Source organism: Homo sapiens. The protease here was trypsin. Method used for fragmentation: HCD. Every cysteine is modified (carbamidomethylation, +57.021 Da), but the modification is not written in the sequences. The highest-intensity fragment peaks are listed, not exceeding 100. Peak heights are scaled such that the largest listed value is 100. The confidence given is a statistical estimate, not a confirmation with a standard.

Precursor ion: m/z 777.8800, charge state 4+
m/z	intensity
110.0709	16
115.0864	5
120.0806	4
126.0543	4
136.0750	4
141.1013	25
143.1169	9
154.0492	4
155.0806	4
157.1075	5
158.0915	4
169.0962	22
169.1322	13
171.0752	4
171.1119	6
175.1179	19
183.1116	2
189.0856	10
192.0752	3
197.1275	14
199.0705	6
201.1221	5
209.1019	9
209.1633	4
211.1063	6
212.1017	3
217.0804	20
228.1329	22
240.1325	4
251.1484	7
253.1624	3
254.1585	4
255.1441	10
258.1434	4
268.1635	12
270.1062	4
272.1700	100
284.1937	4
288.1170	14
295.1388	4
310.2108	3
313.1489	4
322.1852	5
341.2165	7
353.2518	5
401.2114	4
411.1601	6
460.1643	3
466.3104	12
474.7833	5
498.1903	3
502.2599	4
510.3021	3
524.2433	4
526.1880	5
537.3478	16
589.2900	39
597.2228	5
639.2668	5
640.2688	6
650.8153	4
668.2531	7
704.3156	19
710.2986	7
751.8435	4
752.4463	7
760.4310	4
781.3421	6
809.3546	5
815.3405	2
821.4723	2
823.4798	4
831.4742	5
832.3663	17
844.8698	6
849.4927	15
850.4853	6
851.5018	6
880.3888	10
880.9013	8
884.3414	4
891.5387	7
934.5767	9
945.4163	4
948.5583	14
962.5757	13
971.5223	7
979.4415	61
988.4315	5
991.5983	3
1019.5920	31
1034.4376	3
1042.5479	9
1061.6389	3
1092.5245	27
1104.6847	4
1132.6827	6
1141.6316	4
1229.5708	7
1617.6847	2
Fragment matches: H immonium = 110.07, F immonium = 120.08, a2 = 141.10, LG-CO internal = 143.12, PG internal = 155.08, y1-H2O = 157.11, y1-NH3 = 158.09, b2 = 169.10, PV-CO internal = 169.13, ST-H2O internal = 171.08, LG internal = 171.11, y1 = 175.12, LS-H2O internal = 183.11, ST internal = 189.09, PV internal = 197.13, SE-H2O internal = 199.07, LS internal = 201.12, AH internal = 209.10, PGG internal = 212.10, SE internal = 217.08, GLS-H2O internal = 240.13, HL internal = 251.15, y2-H2O = 254.16, y2-NH3 = 255.14, GLS internal = 258.14, b3 = 268.16, SEA-H2O internal = 270.11, y2 = 272.17, LGL internal = 284.19, SEA internal = 288.12, PVI internal = 310.21, PGGT internal = 313.15, AHL internal = 322.19, y3 = 401.21, SDAH internal = 411.16, PVIR internal = 466.31, y4 = 502.26, b11^2+ = 510.30, b5 = 537.35, y5 = 589.29, y11^2+ = 650.82, y6 = 704.32, y13^2+ = 751.84, y14^2+ = 809.35, y7-NH3 = 815.34, b9-H2O = 831.47, y7 = 832.37, y15^2+ = 844.87, b9 = 849.49, y16^2+ = 880.39, a10 = 934.58, b10 = 962.58, y8 = 979.44, y18^2+ = 988.43, a11 = 991.60, b11 = 1019.59, y9 = 1092.52, a12 = 1104.68, b12 = 1132.68, y10 = 1229.57, y14 = 1617.68
Proposed peptide: APVIRPGGTLGLSEAADSDAHLFQDSTEPR with an M+1 precursor
Estimated confidence: 0.90
Modifications: none; Molecular formula: C133H211N39O47; Calculated monoisotopic mass: 3106.5320 Da; Cleavages seen: 22 of 29; Organism: Homo sapiens; Order not shown by the fragments: A1-P2, I4-R5, P6-T9, S13-E14, S18-D19